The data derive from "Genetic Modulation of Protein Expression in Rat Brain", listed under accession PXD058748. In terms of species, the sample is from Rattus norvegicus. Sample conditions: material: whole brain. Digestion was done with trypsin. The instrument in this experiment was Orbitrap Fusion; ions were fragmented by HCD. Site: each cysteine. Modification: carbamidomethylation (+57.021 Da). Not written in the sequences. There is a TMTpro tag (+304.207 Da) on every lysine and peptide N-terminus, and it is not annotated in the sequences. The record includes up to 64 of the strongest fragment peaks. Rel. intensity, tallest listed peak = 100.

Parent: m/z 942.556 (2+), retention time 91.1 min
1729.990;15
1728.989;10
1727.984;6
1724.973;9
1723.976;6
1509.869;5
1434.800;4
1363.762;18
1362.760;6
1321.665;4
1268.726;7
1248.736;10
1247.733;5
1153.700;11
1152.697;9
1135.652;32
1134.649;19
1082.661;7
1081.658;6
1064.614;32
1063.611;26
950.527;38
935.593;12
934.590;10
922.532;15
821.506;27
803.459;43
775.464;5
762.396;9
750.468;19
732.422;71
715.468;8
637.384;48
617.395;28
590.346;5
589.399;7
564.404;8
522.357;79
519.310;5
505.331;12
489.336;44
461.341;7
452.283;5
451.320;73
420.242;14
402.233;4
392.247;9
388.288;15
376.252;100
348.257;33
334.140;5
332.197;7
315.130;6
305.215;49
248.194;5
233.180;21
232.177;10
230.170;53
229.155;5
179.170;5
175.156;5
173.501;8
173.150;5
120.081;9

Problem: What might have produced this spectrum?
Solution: ALQDAFLAIDAK (firm, 99%)

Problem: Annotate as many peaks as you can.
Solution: 451.320 is y1+, 522.357 is y2+, 637.384 is y3+, 750.468 is y4+, 821.506 is y5+, 934.590 is y6+, 1081.658 is y7+, 1152.697 is y8+, 376.252 is b1+, 489.336 is b2+, 617.395 is b3+, 732.422 is b4+, 803.459 is b5+, 950.527 is b6+, 1063.611 is b7+, 1134.649 is b8+, 1247.733 is b9+, 1362.760 is b10+, 505.331 is y2-NH3+, 348.257 is a1+, 461.341 is a2+, 589.399 is a3+, 775.464 is a5+, 922.532 is a6+, 315.130 is int. QDA, 332.197 is int. AFL, 334.140 is int. DAF, 120.081 is immonium F, 305.215 is whole tag, 935.593 is y6+ isotope, 1064.614 is b7+ isotope, 1082.661 is y7+ isotope, 1153.700 is y8+ isotope

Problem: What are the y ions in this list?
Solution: y1, y2, y3, y4, y5, y6, y7 and y8.

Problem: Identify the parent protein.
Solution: Protein phosphatase 1G (Ppm1g, F1LNI5), residues 93 to 104.